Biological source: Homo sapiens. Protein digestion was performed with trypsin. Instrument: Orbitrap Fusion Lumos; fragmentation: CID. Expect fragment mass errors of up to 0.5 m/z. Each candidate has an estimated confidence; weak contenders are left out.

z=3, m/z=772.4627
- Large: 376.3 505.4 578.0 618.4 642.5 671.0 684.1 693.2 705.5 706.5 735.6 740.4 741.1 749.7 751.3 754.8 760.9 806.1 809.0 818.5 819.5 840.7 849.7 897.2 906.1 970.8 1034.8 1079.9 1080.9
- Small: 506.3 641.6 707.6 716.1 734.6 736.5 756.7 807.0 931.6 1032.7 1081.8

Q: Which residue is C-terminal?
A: Lysine, K.

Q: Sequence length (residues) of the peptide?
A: 16 amino acid residues.

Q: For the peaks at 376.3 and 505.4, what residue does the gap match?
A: For a gap of 129.1, the match is glutamate (E), with residue mass 129.0.

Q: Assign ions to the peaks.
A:
mz,ion
376.3,y1 +K[+229.1629]
505.4,y2 +E
618.4,y3 +L
705.5,y4 +S
818.5,y5 +L
931.6,y6 +L
1032.7,y7 +T
578.0,b8++
642.5,b9++ +E
693.2,b10++ +T
749.7,b11++ +L
806.1,b12++ +L
849.7,b13++ +S
906.1,b14++ +L
970.8,b15++ +E
684.1,b10-H2O++
740.4,b11-H2O++
840.7,b13-H2O++
897.2,b14-H2O++
506.3,y2 13C
706.5,y4 13C
819.5,y5 13C

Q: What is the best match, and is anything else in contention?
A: [+229.1629]-EGRLQEVIETLLSLEK[+229.1629]
Reliability: secure

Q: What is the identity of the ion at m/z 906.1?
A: m/z 906.1 = b14++; the first 14 residues (EGRLQEVIETLLSL), charge 2+.

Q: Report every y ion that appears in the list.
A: y1, y2, y3, y4, y5, y6 and y7.

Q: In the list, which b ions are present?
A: b8, b9, b10, b11, b12, b13, b14 and b15.

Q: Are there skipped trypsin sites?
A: Yes, 1: after R3.